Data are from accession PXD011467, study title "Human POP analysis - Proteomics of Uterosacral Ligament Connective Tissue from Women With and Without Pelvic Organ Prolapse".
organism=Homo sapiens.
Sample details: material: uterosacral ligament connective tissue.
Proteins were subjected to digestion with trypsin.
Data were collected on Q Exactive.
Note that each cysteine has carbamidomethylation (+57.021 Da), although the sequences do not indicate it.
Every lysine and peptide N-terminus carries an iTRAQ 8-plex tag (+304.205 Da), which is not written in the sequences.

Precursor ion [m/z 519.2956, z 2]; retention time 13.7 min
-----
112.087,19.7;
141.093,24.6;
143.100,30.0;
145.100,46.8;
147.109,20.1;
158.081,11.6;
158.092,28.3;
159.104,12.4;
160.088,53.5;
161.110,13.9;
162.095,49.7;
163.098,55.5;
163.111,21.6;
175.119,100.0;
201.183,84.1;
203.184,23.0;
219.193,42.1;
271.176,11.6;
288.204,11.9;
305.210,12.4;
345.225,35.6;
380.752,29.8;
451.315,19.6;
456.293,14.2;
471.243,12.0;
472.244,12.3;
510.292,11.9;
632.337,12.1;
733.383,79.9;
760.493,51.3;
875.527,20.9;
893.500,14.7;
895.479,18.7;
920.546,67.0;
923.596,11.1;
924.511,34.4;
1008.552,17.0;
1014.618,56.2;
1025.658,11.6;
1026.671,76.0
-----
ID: TASEGLR (0.98)
Modifications: only the fixed ones | Explained intensity: 18% | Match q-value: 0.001 | Precursor neutral mass: 1036.577 Da | Peptide ends: one end was not made by the enzyme | Residues the ladder does not order: A2-E4
Peak labels: imm(R-NH3) at 112.087 | y1-NH3 at 158.092 | y1 at 175.119 | y2-NH3 at 271.176 | y2 at 288.204 | y3 at 345.225 | parent-H2O++ at 510.292 | y6 at 632.337